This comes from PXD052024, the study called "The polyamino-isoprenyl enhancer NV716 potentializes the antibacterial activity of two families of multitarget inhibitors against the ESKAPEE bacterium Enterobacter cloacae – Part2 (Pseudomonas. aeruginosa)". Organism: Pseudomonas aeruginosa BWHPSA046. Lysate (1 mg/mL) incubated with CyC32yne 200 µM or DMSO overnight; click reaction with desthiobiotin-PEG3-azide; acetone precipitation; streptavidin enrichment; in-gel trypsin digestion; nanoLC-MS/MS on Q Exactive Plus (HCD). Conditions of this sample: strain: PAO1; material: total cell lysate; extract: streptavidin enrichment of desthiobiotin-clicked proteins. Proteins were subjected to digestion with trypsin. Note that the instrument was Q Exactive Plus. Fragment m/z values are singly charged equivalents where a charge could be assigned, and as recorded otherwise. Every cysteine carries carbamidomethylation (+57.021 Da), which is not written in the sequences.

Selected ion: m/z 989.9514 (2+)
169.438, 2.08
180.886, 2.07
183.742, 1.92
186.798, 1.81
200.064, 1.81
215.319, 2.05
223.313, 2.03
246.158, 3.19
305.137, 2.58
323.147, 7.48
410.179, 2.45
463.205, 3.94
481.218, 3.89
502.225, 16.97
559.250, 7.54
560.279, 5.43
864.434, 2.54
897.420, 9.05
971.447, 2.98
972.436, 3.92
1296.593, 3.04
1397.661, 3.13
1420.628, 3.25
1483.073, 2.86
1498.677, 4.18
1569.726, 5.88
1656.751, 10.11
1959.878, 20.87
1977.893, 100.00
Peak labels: y14 at 1420.628, b4 at 502.225, b5 +G at 559.250, y9-H2O at 971.447, b10-H2O at 972.436
Candidate: MEQLGGSTVSGYFGGFGER
Certainty: possible, 60%
Close rivals: another sequence or form - possible, 40%
Precursor neutral mass: 1977.888 Da